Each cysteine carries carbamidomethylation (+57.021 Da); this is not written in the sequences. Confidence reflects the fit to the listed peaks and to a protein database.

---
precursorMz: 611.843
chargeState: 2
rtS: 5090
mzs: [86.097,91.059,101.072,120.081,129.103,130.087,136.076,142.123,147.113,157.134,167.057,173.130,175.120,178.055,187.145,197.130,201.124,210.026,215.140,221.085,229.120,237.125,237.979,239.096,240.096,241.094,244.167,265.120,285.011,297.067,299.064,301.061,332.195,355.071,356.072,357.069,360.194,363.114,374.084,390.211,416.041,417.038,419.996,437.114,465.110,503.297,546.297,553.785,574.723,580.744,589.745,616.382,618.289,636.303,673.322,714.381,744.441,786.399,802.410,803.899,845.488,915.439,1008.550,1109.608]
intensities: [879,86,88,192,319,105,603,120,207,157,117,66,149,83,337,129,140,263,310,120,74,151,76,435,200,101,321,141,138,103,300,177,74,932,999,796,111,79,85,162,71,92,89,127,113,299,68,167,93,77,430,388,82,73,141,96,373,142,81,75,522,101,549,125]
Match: LTYTQLLNTR (prob. 0.99)
Share of listed intensity explained: 36% | Backbone bonds with an ion: 8 of 9
Identified fragments: 86.097 L/I immonium | 101.072 Q immonium | 136.076 Y immonium | 175.120 y1 | 187.145 a2 | 197.130 b2-H2O | 215.140 b2 | 360.194 b3-H2O | 390.211 y3 | 503.297 y4 | 546.297 y9-H2O 2+ | 616.382 y5 | 744.441 y6 | 845.488 y7 | 1008.550 y8 | 1109.608 y9

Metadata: Digestion of the proteins employed trypsin. Tandem mass spectra were obtained on Q Exactive.